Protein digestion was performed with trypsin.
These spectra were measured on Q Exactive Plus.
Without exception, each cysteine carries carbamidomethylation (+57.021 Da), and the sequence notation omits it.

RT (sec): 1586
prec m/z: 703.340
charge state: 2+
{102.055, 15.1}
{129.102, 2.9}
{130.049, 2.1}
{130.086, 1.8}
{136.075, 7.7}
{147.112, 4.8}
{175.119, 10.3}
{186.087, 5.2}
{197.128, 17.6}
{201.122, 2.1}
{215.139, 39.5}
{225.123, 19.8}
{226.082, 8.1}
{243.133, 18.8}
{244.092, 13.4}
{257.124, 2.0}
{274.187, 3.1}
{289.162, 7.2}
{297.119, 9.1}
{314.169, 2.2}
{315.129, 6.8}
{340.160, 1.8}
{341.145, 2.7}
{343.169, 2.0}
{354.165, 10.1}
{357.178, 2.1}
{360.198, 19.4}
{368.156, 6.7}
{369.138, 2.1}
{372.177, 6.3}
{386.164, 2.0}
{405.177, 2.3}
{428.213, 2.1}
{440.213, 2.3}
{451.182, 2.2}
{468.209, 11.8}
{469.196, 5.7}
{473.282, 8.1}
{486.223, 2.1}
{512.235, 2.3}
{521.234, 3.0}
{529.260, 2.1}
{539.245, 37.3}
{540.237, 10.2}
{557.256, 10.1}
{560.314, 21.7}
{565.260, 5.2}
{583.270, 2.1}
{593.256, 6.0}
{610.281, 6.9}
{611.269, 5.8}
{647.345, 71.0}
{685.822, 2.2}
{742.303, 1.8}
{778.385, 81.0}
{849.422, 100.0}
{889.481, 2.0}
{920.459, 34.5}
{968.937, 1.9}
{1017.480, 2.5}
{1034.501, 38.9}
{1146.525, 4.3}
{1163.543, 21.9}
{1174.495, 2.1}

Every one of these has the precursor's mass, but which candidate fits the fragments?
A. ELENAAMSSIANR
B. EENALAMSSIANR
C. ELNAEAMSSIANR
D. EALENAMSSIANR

A, i.e. ELENAAMSSIANR.

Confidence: 0.99
Peak labels: 102.055 a1, 175.119 y1, 186.087 NA internal, 201.122 SI internal, 215.139 a2, 225.123 b2-H2O, 226.082 EN-H2O internal, 243.133 b2, 244.092 EN internal, 257.124 NAA internal, 289.162 y2, 297.119 ENA-H2O internal, 315.129 ENA internal, 343.169 y3-NH3, 354.165 b3-H2O, 357.178 LEN internal, 360.198 y3, 372.177 b3, 386.164 ENAA internal, 428.213 LENA internal, 468.209 b4-H2O, 469.196 b4-NH3, 473.282 y4, 486.223 b4, 529.260 a5, 539.245 b5-H2O, 557.256 b5, 560.314 y5, 610.281 b6-H2O, 611.269 b6-NH3, 647.345 y6, 742.303 b7-NH3, 778.385 y7, 849.422 y8, 920.459 y9, 1017.480 y10-NH3, 1034.501 y10, 1146.525 y11-NH3, 1163.543 y11